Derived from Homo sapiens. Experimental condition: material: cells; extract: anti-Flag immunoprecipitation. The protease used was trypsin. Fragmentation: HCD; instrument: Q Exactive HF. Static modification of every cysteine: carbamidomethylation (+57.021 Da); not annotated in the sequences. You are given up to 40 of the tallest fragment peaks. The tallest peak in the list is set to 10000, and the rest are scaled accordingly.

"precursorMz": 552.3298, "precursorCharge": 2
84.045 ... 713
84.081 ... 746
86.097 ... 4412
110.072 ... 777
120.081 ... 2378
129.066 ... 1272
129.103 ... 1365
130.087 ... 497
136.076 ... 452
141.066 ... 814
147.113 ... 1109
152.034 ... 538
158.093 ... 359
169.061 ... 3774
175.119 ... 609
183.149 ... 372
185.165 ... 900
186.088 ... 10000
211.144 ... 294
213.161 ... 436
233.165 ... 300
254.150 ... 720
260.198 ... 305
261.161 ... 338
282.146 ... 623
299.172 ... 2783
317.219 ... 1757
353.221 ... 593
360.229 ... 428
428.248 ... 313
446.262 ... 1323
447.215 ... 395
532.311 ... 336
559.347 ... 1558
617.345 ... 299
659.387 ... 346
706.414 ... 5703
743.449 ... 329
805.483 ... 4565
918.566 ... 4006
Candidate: GQLVFLEGLK
How sure: 0.99
Alternatives: none
Modified residues: none
Formula: C52H86N12O14
Precursor mass error: +5.8 ppm
Precursor neutral mass: 1102.645 Da
Residues the ladder does not order: G1-Q2
Ion assignments: 84.045 -> immonium E-H2O, 84.081 -> immonium K-NH3, 86.097 -> immonium L/I, 120.081 -> immonium F, 129.103 -> y1-H2O, 130.087 -> y1-NH3, 147.113 -> y1, 158.093 -> a2, 169.061 -> b2-NH3, 185.165 -> internal LV-CO, 186.088 -> b2, 213.161 -> internal LV, 233.165 -> internal FL-CO, 260.198 -> y2, 261.161 -> internal FL, 282.146 -> b3-NH3, 299.172 -> b3, 317.219 -> y3, 360.229 -> internal LVF, 428.248 -> y4-H2O, 446.262 -> y4, 559.347 -> y5, 706.414 -> y6, 805.483 -> y7, 918.566 -> y8